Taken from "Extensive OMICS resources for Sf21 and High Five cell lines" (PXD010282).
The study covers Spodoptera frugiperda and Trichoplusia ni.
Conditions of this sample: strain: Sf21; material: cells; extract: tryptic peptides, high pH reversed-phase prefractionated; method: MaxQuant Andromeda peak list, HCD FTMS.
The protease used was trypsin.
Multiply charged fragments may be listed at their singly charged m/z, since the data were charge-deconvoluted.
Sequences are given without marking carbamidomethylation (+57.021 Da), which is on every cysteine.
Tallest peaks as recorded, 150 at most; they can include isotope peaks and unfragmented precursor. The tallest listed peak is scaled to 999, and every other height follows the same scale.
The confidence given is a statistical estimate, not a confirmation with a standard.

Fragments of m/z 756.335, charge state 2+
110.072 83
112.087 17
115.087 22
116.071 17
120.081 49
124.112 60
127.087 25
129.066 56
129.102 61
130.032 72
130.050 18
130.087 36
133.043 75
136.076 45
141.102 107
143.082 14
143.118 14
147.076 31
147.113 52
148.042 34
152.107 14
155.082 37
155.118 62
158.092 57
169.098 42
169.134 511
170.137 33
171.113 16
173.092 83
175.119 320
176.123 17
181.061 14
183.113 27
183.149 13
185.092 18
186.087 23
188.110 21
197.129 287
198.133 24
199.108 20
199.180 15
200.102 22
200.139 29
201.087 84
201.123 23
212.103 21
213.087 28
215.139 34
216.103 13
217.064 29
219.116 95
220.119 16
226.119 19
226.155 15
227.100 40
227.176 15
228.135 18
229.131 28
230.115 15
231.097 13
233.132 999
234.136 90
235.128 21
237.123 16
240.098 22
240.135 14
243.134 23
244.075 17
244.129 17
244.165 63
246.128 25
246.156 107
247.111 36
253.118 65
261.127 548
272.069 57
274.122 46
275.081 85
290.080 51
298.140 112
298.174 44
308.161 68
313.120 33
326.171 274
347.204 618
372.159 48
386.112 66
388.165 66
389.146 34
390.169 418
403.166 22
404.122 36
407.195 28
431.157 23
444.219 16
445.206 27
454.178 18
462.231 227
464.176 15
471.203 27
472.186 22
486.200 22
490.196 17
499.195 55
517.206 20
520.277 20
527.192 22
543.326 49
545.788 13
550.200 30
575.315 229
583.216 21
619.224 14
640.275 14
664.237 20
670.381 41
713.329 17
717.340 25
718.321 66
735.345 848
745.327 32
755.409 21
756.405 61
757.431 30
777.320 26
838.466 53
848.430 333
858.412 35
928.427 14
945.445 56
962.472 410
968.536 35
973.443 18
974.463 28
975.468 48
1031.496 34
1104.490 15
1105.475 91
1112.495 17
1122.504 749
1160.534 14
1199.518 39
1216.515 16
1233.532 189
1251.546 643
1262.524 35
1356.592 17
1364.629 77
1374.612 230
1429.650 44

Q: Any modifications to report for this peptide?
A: Yep: oxidation on M1.

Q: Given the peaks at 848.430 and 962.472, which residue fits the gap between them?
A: Spacing 114.042 -> asparagine (N), residue mass 114.043.

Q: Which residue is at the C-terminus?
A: Arginine (R).

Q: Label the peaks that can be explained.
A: {"175.12": "y1 +R", "246.16": "y2 +A", "347.20": "y3 +T", "462.23": "y4 +D", "575.32": "y5 +L", "735.35": "y6 +C", "848.43": "y7 +I", "962.47": "y8 +N", "1122.50": "y9 +C", "1251.55": "y10 +E", "1364.63": "y11 +L", "261.13": "b2 +M[+15.9949]L", "390.17": "b3 +E", "550.20": "b4 +C", "664.24": "b5 +N", "777.32": "b6 +I", "158.09": "y1-NH3", "229.13": "y2-NH3", "444.22": "y4-H2O", "445.21": "y4-NH3", "717.34": "y6-H2O", "718.32": "y6-NH3", "945.45": "y8-NH3", "1104.49": "y9-H2O", "1105.48": "y9-NH3", "1233.53": "y10-H2O", "197.13": "b2-CH4SO", "326.17": "b3-CH4SO", "372.16": "b3-H2O", "486.20": "b4-CH4SO", "713.33": "b6-CH4SO", "233.13": "a2", "155.08": "TA-H2O internal", "173.09": "TA internal", "200.14": "NI-CO internal", "215.14": "LE-CO internal", "228.14": "NI internal", "243.13": "LE internal", "246.13": "IC-CO internal", "272.07": "EC-H2O internal", "274.12": "IC internal", "275.08": "CN internal", "290.08": "EC internal", "386.11": "ECN-H2O internal", "388.17": "CNI internal", "403.17": "LEC internal", "404.12": "ECN internal", "490.20": "CLDT internal", "517.21": "LECN internal", "112.09": "Imm-R-NH3", "133.04": "Imm-C(cam)", "176.12": "y1 iso1", "198.13": "b2-CH4SO iso1", "234.14": "a2 iso1"}

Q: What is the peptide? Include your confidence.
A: M[+15.9949]LECNICLDTAR
Reliability: 99%
Could also be: n/a

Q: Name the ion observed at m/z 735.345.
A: Peak m/z 735.345 -> y6: the last 6 residues (CLDTAR), charge 1+.